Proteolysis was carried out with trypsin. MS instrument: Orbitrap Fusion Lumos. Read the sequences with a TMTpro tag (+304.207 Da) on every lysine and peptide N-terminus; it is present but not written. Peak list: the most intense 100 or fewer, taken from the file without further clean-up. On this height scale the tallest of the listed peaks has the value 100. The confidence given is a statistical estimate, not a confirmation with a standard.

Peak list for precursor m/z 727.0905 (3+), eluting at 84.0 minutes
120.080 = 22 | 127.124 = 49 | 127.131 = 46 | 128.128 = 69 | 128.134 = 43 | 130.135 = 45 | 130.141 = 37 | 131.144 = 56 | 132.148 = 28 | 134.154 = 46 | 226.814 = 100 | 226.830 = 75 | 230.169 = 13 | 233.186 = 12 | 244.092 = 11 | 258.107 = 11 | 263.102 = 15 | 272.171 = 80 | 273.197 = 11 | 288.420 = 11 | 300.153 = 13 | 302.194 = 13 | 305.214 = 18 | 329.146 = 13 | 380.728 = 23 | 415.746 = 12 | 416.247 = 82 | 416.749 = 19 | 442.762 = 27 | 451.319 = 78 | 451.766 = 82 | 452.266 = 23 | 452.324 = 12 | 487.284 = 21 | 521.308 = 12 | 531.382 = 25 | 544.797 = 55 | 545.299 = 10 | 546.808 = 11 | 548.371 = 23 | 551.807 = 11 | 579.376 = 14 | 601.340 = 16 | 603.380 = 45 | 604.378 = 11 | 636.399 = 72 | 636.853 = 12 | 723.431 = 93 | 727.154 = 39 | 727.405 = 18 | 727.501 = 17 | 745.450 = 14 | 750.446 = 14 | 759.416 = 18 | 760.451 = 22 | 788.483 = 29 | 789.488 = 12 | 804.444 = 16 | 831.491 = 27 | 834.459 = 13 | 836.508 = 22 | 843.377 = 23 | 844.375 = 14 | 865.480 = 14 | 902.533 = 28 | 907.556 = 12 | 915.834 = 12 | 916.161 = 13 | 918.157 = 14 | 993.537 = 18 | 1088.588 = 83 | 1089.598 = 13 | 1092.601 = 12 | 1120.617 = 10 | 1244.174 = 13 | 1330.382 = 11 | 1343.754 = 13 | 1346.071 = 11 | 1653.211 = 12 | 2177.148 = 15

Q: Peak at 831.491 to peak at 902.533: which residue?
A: The gap amounts to 71.042; the matching residue is alanine (A) at residue mass 71.037.

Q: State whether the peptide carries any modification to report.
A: No modifications to list.

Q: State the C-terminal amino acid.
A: K (lysine).

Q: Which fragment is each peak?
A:
* 127.124 = reporter
* 127.131 = reporter
* 128.128 = reporter
* 128.134 = reporter
* 130.135 = reporter
* 130.141 = reporter
* 131.144 = reporter
* 132.148 = reporter
* 134.154 = reporter
* 258.107 = internal AAD
* 300.153 = internal ADL
* 305.214 = cleaved tag
* 329.146 = internal AAAD
* 451.319 = y1
* 452.324 = y1+i
* 531.382 = b2
* 579.376 = y2
* 636.399 = y3
* 723.431 = y4
* 760.451 = b4
* 831.491 = b5
* 836.508 = y5
* 902.533 = b6
* 907.556 = y6
* 1088.588 = b8
* 1089.598 = b8+i
* 1343.754 = b11

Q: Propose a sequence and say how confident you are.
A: LLDNAAADLAAISGQK
Conf.: confident